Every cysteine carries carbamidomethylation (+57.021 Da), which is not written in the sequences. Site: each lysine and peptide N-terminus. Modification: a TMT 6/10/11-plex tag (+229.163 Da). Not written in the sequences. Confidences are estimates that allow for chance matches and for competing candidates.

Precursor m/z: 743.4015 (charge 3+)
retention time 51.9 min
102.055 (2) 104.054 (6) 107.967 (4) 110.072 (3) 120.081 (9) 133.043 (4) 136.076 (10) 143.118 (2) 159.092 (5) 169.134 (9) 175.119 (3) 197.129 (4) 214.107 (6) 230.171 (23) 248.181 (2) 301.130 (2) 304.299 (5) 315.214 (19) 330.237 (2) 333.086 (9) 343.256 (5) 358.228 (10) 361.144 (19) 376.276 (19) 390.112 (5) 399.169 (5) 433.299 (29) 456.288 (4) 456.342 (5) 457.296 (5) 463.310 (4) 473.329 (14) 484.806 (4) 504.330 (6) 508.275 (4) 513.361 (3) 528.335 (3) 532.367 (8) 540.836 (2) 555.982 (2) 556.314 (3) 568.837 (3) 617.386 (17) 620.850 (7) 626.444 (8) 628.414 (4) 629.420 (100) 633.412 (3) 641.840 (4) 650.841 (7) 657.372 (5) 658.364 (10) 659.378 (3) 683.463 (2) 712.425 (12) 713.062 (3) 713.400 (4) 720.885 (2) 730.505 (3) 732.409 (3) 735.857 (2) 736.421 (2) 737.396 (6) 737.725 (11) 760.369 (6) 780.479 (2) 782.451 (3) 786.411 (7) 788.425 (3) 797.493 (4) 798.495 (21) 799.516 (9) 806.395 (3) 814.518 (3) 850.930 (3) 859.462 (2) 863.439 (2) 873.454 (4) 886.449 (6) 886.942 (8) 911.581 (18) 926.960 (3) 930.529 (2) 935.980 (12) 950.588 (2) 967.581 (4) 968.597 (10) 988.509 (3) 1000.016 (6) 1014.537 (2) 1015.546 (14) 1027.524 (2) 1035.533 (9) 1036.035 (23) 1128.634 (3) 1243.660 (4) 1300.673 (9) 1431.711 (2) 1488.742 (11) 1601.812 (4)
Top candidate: unknown

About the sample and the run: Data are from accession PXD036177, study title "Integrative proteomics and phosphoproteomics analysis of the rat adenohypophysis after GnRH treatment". The sample is from Rattus norvegicus. Sample conditions: material: adenohypophysis; multiplexed conditions: negative control and GnRH (gonadorelin) treated. Proteins were cut into peptides with trypsin. Spectra were acquired by HCD fragmentation; the instrument was Q Exactive HF.